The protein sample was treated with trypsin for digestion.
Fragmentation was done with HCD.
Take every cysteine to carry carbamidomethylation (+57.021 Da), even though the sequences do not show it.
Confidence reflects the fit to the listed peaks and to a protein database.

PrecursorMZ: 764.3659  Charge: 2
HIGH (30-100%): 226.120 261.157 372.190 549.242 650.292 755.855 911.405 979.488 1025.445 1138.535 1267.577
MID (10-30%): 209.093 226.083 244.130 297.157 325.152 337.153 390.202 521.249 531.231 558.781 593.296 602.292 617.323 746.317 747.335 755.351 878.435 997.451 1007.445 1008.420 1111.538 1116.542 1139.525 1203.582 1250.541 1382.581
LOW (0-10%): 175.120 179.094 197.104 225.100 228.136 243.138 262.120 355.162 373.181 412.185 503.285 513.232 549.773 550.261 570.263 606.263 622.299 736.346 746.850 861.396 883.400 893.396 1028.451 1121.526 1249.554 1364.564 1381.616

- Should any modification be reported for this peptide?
  Yes, report cyclisation to pyroglutamate on the N-terminus.

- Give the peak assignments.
  261.157 (y2 +NK), 390.202 (y3 +E), 503.285 (y4 +I), 617.323 (y5 +N), 878.435 (y7 +NF), 979.488 (y8 +T), 1116.542 (y9 +H), 558.781 (y9++), 1203.582 (y10 +S), 602.292 (y10++), 226.083 (b2 +[Gln->pyro-Glu]-QN), 325.152 (b3 +V), 412.185 (b4 +S), 549.242 (b5 +H), 650.292 (b6 +T), 911.405 (b8 +NF), 1025.445 (b9 +N), 513.232 (b9++), 1138.535 (b10 +I), 1267.577 (b11 +E), 1381.616 (b12 +N), 244.130 (y2-NH3), 372.190 (y3-H2O), 549.773 (y9-H2O++), 550.261 (y9-NH3++), 593.296 (y10-H2O++), 531.231 (b5-H2O), 746.317 (b7-H2O), 893.396 (b8-H2O), 1007.445 (b9-H2O), 1008.420 (b9-NH3), 1249.554 (b11-H2O), 1250.541 (b11-NH3), 297.157 (a3), 521.249 (a5), 622.299 (a6), 997.451 (a9), 755.351 (precursor-H2O++), 755.855 (precursor-NH3++), 197.104 (int SH-CO), 225.100 (int SH), 228.136 (int NI), 262.120 (int NF)

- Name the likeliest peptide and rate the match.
  [Gln->pyro-Glu]-QNVSHTNFNIENK
Confidence: confident
Other possibilities: n/a

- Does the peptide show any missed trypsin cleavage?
  No missed sites.